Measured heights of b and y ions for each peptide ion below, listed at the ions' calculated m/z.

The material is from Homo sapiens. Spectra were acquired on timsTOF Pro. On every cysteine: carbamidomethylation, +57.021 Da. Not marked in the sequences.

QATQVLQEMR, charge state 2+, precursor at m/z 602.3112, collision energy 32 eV
435.202 74 y3
563.261 95 y4
676.345 69 y5
775.413 100 y6
903.472 85 y7
1004.519 35 y8

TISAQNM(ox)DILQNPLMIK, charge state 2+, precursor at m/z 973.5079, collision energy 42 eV
391.237 62 y3
501.267 82 b5
504.321 78 y4
601.374 100 y5
615.310 98 b6
715.417 83 y6
843.476 75 y7
877.372 61 b8
956.560 39 y8
1069.644 39 y9
1231.599 52 b11
1331.706 65 y11
1345.642 8 b12
1445.749 54 y12

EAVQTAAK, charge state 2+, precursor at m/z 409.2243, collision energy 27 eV
218.150 43 y2
289.187 68 y3
390.235 100 y4
518.293 51 y5
600.299 51 b6
617.362 50 y6
688.399 44 y7

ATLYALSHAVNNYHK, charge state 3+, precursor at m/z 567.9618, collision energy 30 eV
284.172 28 y2
447.235 45 y3
491.746 100 y8(2+)
520.277 38 b5
535.262 38 y9(2+)
561.278 27 y4
591.804 45 y10(2+)
627.323 54 y11(2+)
628.325 89 b12(2+)
675.321 48 y5
708.855 42 y12(2+)
709.857 34 b13(2+)
765.397 67 y13(2+)
774.389 15 y6
815.920 30 y14(2+)
845.426 36 y7
982.485 13 y8
1182.601 19 y10
1255.643 18 b12

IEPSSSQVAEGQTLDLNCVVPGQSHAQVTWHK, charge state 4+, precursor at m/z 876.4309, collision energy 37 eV
243.134 51 b2
284.172 16 y2
470.251 40 y3
514.251 51 b5
547.281 61 y9(2+)
571.299 11 y4
601.283 9 b6
611.310 55 y10(2+)
639.821 22 y11(2+)
670.367 41 y5
688.347 100 y12(2+)
729.341 35 b7
737.881 53 y13(2+)
787.415 49 y14(2+)
798.426 33 y6
828.410 42 b8
867.431 42 y15(2+)
899.447 63 b9
924.452 54 y16(2+)
980.994 53 y17(2+)
1006.522 17 y8
1028.490 22 b10
1038.508 93 y18(2+)
1085.511 24 b11
1093.554 30 y9
1095.050 36 y19(2+)
1145.573 26 y20(2+)
1209.603 43 y21(2+)
1213.570 46 b12
1221.612 17 y10
1278.634 40 y11
1338.153 4 y24(2+)
1375.687 53 y12
1427.701 23 b14
1474.755 20 y13
1542.728 25 b15
1655.812 25 b16